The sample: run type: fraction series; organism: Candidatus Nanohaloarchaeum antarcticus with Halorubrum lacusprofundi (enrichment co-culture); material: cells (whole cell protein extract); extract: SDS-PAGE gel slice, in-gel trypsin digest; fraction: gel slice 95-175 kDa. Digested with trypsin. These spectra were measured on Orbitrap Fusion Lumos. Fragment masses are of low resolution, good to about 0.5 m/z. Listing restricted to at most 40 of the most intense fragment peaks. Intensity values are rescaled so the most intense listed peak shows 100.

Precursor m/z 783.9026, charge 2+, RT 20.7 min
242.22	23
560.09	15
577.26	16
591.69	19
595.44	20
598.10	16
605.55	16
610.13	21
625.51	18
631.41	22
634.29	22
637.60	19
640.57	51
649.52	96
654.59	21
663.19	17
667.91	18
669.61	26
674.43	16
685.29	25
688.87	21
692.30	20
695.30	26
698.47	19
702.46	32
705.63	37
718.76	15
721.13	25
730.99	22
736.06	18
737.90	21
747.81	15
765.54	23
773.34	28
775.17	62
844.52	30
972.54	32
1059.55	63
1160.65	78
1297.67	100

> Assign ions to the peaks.
1297.67 y13, 649.52 y13(2+), 1160.65 y12, 1059.55 y11, 775.17 prec-18(2+), 640.57 y13-18(2+), 702.46 y7, 972.54 y10, 844.52 y9, 773.34 y8, 685.29 y7-17, 242.22 a2, 595.44 b5, 577.26 b5-18

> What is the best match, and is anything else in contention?
#1 [Carbamidomethyl]-LVHTSQAAGQSPSAR (confidence 0.85)

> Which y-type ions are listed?
y7, y8, y9, y10, y11, y12 and y13.

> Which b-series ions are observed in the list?
b5.

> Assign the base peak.
m/z 1297.67 is identified as y13, representing the last 13 residues (HTSQAAGQSPSAR), charge 1+.